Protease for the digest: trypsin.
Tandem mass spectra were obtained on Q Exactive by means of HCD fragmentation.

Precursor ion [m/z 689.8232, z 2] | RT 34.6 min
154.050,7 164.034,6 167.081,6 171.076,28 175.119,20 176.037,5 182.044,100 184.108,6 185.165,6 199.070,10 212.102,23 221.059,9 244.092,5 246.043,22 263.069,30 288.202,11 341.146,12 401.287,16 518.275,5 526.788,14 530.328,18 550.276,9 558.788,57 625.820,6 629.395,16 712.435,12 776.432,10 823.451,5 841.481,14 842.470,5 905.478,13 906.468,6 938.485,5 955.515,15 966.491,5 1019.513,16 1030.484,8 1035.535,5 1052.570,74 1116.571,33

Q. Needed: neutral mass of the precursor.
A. First m/z − 1.00728, then × 2: 1377.632 Da.

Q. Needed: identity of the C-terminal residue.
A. Arginine, symbol R.

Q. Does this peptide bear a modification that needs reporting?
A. Yes. To report: oxidation on M2 and oxidation on M6.

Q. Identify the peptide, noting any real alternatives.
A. DM[+15.9949]PNEM[+15.9949]VELLR (secure)

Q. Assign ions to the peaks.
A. 175.119 (y1) | 199.070 (b2-CH4SO) | 263.069 (b2) | 288.202 (y2) | 341.146 (int. PNE) | 401.287 (y3) | 526.788 (y9-CH4SO^2) | 530.328 (y4) | 550.276 (y9-NH3^2) | 558.788 (y9^2) | 629.395 (y5) | 712.435 (y6-CH4SO) | 776.432 (y6) | 841.481 (y7-CH4SO) | 905.478 (y7) | 955.515 (y8-CH4SO) | 1019.513 (y8) | 1052.570 (y9-CH4SO) | 1116.571 (y9)

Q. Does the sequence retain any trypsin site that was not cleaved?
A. No missed sites.

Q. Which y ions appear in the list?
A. y1, y2, y3, y4, y5, y6, y7, y8 and y9.